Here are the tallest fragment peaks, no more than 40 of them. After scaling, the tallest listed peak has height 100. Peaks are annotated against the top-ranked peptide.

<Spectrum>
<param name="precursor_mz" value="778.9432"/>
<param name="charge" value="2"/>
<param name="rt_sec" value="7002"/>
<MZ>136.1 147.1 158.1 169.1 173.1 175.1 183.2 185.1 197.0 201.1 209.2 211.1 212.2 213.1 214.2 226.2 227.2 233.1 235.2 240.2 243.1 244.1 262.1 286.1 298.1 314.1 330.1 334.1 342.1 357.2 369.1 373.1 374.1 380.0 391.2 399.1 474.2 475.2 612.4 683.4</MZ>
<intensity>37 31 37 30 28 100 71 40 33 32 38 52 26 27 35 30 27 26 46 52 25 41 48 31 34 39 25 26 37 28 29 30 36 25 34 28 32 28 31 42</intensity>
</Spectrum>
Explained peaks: 175.1 [y1 +R]; 612.4 [y5]; 683.4 [y6 +A]; 399.1 [y7^2 +I]; 240.2 [b2-18]
What it could be: {"EQFNELIAPLVKR": 0.90}
PTMs: none; Calculated mass: 1555.8722 Da; Share of listed intensity explained: 17%; Bond coverage: 4 of 12; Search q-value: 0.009; Neutral mass: 1555.872 Da

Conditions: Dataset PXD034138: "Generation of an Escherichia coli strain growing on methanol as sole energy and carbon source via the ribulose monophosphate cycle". In terms of species, the sample is from Escherichia coli. Sample conditions: material: cells. The digesting enzyme was trypsin. The peptides were measured on Orbitrap Fusion Lumos. Fragment masses are of low resolution, good to about 0.5 m/z.